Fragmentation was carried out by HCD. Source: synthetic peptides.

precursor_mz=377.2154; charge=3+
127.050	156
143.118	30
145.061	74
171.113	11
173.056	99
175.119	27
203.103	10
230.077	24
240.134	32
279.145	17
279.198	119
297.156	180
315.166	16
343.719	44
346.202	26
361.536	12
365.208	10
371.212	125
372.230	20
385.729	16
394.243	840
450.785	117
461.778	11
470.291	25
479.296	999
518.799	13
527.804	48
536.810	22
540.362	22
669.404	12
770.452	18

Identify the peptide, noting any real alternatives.
1. GDGLTELRLR - confident, 99%

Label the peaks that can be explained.
y8^2: 479.296
y6^2: 394.243
parent-H2O^3: 371.212
y4^2: 279.198
y7^2: 450.785
b2: 173.056
a2: 145.061
y9-H2O^2: 527.804
y5^2: 343.719
int GL-CO: 143.118
y1: 175.119
y8-H2O^2: 470.291
b3: 230.077
y9^2: 536.810
y4-NH3: 540.362
y6-NH3: 770.452
y6-NH3^2: 385.729
y5-NH3: 669.404
int GL: 171.113

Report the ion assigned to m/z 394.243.
m/z 394.243, ion y6^2, the last 6 residues (TELRLR), charge 2+.

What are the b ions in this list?
b2 and b3.

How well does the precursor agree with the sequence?
A theoretical m/z of 377.2157 puts the error at -0.7 ppm.

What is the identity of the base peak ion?
The ion y8^2 gives the peak at m/z 479.296; it corresponds to the last 8 residues (GLTELRLR), charge 2+.